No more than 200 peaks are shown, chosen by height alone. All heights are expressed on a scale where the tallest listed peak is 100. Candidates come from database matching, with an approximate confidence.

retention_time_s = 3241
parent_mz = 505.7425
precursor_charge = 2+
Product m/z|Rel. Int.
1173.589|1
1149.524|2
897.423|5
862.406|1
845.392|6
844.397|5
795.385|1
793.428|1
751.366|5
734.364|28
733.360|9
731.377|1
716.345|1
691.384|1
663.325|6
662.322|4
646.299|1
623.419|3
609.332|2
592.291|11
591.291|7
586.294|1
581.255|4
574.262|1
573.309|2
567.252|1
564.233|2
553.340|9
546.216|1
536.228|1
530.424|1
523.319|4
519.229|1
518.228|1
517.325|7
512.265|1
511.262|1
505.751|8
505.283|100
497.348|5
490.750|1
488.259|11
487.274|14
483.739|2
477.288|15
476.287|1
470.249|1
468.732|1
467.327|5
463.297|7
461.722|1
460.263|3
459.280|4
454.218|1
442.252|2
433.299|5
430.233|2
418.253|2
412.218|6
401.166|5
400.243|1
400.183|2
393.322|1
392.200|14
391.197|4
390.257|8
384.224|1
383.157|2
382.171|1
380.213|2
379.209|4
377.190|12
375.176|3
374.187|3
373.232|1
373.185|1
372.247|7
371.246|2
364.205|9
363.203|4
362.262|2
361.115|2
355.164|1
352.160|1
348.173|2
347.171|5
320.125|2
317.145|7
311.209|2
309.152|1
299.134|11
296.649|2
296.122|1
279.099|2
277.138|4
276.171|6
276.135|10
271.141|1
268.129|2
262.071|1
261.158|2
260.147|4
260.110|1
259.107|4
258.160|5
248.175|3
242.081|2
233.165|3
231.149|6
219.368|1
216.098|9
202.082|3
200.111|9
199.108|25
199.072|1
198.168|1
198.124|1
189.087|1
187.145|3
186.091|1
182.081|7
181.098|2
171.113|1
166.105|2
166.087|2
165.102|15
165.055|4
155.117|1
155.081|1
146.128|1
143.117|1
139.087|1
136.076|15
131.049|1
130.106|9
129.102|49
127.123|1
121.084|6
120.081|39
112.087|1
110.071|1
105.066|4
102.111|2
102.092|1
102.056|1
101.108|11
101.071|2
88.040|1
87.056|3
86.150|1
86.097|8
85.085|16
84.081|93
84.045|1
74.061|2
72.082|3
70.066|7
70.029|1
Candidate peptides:
* SQTLPTSNY, very likely
Formula: C43H67N11O17
Matched intensity: 11%
Cleavages seen: 6 of 8
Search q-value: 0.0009
Protein match: Lysine-specific demethylase 3B (KDM3B, Q7LBC6)
Residues: 531-539
Precursor neutral mass: 1009.470 Da
Assignments: 182.081 [y_1]; 296.122 [y_2]; 383.157 [y_3]; 581.255 [y_5]; 795.385 [y_7]; 216.098 [b_2]; 317.145 [b_3]; 430.233 [b_4]; 279.099 [y_2-NH3]; 564.233 [y_5-NH3]; 199.072 [b_2-NH3]; 299.134 [b_3-H2O]; 412.218 [b_4-H2O]; 70.066 [immonium P]; 74.061 [immonium T]; 84.045 [immonium Q-NH3]; 86.097 [immonium L/I]; 87.056 [immonium N]; 101.071 [immonium Q]; 136.076 [immonium Y]

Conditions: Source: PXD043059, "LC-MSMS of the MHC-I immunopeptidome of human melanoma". The sample material stems from Homo sapiens. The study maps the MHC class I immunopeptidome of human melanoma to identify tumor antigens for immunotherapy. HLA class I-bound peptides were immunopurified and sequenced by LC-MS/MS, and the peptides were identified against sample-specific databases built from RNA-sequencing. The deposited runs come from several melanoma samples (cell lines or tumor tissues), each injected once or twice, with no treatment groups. Experimental condition: extract: MHC class I immunoprecipitated peptides. Protease: none. Tandem mass spectra were obtained on orbitrap.